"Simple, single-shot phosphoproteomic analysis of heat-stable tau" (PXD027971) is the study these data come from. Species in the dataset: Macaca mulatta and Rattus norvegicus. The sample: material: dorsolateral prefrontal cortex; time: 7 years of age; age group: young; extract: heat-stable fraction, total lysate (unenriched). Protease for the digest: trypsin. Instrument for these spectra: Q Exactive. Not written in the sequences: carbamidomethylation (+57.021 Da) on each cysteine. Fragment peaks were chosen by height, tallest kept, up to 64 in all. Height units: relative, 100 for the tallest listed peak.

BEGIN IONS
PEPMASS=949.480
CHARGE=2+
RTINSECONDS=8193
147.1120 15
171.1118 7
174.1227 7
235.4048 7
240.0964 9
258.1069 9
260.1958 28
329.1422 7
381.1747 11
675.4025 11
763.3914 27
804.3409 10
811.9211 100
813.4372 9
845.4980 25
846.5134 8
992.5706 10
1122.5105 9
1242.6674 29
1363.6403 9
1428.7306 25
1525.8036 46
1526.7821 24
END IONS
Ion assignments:
y1	147.1120
y2	260.1958
y6	675.4025
y8	845.4980
y9	992.5706
y11	1242.6674
y13	1428.7306
y14 2+	763.3914
y15 2+	811.9211
b3-H2O	258.1069
GL internal	171.1118
PPGE internal	381.1747
Proposed sequence: SSTPPGESYFGLSSLQLK
Confidence: 99%
Alternative assignments: n/a
Molecular formula: C85H132N20O29 | Share of listed intensity explained: 67% | Bond coverage: 9 of 17 | Residues whose order the peaks leave open: S1-T3, G6-E7, S8-Y9, G11-L12, S13-Q16